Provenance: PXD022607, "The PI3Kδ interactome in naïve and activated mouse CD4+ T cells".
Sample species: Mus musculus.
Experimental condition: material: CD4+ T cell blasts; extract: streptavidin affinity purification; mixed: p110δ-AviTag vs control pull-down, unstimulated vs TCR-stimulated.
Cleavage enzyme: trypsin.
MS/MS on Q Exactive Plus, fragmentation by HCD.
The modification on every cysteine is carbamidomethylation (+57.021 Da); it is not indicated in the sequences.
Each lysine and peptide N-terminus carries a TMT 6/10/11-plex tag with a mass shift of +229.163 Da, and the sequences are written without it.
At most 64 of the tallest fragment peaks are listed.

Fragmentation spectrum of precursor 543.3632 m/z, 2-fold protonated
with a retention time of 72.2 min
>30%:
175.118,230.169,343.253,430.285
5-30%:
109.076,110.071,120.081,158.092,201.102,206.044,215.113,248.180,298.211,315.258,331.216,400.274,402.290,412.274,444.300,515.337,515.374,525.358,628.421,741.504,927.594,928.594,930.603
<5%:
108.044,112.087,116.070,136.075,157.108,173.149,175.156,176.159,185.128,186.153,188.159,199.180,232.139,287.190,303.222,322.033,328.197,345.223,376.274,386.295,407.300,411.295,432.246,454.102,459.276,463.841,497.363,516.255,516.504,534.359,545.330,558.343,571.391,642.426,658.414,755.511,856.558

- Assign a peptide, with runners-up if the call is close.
  * TIALLIGR, 0.95

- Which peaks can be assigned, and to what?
  y1+ 175.118; y2+ 232.139; y3+ 345.223; y5+ 571.391; y6+ 642.426; y7+ 755.511; b1+ 331.216; b2+ 444.300; b3+ 515.337; b4+ 628.421; b5+ 741.504; y1-H2O+ 157.108; y1-NH3+ 158.092; y2-NH3+ 215.113; y3-NH3+ 328.197; a1+ 303.222; parent-H2O++ 534.359; int IAL 298.211; int IALL 411.295; R-NH3 immonium 112.087; whole tag 230.169

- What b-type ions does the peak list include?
  b1, b2, b3, b4 and b5.

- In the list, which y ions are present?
  y1, y2, y3, y5, y6 and y7.

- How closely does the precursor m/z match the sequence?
  A theoretical m/z of 543.3658 puts the error at -4.9 ppm.